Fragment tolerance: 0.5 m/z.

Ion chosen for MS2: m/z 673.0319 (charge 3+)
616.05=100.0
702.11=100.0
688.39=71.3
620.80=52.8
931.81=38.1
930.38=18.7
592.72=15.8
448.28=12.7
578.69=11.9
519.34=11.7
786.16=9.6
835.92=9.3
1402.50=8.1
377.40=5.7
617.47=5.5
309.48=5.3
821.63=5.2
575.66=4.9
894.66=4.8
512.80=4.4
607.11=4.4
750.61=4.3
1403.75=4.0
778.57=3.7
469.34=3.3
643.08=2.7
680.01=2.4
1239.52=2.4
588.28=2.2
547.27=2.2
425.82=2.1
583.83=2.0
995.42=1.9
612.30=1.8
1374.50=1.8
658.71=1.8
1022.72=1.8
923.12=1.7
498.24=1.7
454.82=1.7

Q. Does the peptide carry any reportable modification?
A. Yes, a TMT 6/10/11-plex tag on the N-terminus, a TMT 6/10/11-plex tag on K1, carbamidomethylation on C3, carbamidomethylation on C6 and a TMT 6/10/11-plex tag on K12.

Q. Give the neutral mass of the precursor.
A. The m/z less the proton mass (1.00728), all multiplied by 3, is 2016.074 Da.

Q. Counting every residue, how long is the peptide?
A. Residue count: 12.

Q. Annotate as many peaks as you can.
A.
- y_5, 778.57
- y_7 +C[Carbamidomethyl]G, 995.42
- b_2 +[TMT6plex]-K[TMT6plex]T, 688.39
- b_5 +C[Carbamidomethyl]SS, 1022.72
- b_7 +C[Carbamidomethyl]G, 1239.52
- b_7^2, 620.80
- b_8 +Y, 1402.50
- b_8^2, 702.11
- b_9^2 +P, 750.61
- b_10^2 +A, 786.16
- b_11^2 +A, 821.63

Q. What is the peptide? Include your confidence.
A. [TMT6plex]-K[TMT6plex]TC[Carbamidomethyl]SSC[Carbamidomethyl]GYPAAK[TMT6plex], near certain

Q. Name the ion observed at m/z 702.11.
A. That's b_8^2 at m/z 702.11, in other words the first 8 residues (KTCSSCGY), charge 2+.

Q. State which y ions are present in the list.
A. y5 and y7.